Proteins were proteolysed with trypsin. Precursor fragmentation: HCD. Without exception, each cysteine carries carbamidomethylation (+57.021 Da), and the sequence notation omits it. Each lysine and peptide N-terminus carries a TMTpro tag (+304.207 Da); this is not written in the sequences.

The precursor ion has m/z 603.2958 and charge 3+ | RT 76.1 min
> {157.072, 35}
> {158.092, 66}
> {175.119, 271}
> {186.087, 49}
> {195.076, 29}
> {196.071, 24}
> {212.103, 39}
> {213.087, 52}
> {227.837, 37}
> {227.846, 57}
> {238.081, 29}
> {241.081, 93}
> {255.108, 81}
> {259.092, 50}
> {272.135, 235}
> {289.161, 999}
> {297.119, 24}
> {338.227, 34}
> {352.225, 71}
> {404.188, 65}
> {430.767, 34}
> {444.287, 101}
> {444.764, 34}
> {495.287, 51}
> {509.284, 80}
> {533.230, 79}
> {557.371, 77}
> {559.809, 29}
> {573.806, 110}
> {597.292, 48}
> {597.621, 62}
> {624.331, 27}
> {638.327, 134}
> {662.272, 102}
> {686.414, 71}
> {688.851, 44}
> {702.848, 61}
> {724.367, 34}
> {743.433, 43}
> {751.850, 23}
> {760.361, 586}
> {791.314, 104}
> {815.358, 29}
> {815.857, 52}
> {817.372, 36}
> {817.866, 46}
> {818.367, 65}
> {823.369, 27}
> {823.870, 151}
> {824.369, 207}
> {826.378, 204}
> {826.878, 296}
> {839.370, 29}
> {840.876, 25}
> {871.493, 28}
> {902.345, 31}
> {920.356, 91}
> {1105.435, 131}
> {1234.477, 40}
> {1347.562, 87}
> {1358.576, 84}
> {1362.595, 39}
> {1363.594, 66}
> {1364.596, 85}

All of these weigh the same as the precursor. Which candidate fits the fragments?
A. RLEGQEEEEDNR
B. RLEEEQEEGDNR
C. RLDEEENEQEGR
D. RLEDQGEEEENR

Best fit: A

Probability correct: 0.99
Assigned peaks: 158.092 = y1-NH3 | 175.119 = y1 | 186.087 = int GQ | 241.081 = int EE-H2O | 259.092 = int EE | 272.135 = y2-NH3 | 289.161 = y2 | 352.225 = b3²⁺ | 404.188 = y3 | 444.764 = b5²⁺ | 509.284 = b6²⁺ | 533.230 = y4 | 557.371 = b2-NH3 | 573.806 = b7²⁺ | 597.292 = precursor-H2O³⁺ | 597.621 = precursor-NH3³⁺ | 638.327 = b8²⁺ | 662.272 = y5 | 686.414 = b3-NH3 | 702.848 = b9²⁺ | 743.433 = b4-NH3 | 751.850 = b10-NH3²⁺ | 760.361 = b10²⁺ | 791.314 = y6 | 871.493 = b5-NH3 | 902.345 = y7-H2O | 920.356 = y7 | 1105.435 = y9 | 1234.477 = y10 | 1347.562 = y11